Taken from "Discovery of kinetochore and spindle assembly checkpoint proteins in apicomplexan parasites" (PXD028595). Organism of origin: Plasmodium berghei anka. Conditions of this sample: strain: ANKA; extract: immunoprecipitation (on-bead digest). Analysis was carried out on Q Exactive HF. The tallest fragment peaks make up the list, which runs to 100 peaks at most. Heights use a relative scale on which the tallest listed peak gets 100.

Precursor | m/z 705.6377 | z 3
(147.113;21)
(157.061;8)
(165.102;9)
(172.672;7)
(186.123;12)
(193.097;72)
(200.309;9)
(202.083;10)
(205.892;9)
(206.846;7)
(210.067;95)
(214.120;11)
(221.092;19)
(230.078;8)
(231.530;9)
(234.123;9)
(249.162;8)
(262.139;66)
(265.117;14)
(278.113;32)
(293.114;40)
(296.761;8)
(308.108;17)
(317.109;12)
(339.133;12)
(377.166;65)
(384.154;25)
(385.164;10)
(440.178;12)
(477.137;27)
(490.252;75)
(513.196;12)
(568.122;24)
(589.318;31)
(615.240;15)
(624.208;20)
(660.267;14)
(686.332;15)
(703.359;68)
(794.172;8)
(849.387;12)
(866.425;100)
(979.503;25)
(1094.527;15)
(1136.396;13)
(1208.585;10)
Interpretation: GYYEFC[+57.0215]SNDLYNVLDDK, 99%
Mods: carbamidomethylation on C6
Precursor error: -1.2 ppm
Matched intensity: 76%
Backbone bonds with an ion: 14 of 16
Precursor neutral mass: 2113.891 Da
Peak assignments: [(147.113, "y1+"), (186.123, "internal NV-CO"), (193.097, "a2+"), (202.083, "internal SN"), (214.120, "internal NV"), (221.092, "b2+"), (230.078, "internal ND"), (262.139, "y2+"), (265.117, "internal YE-CO"), (278.113, "internal YN"), (293.114, "internal YE"), (308.108, "internal FC[+57.0215]"), (317.109, "internal SND"), (377.166, "y3+"), (384.154, "b3+"), (385.164, "b3+ iso1"), (440.178, "internal YEF"), (477.137, "internal C[+57.0215]SND"), (490.252, "y4+"), (513.196, "b4+"), (589.318, "y5+"), (660.267, "b5+"), (686.332, "y6-NH3+"), (703.359, "y6+"), (866.425, "y7+"), (979.503, "y8+"), (1094.527, "y9+"), (1136.396, "b9+"), (1208.585, "y10+")]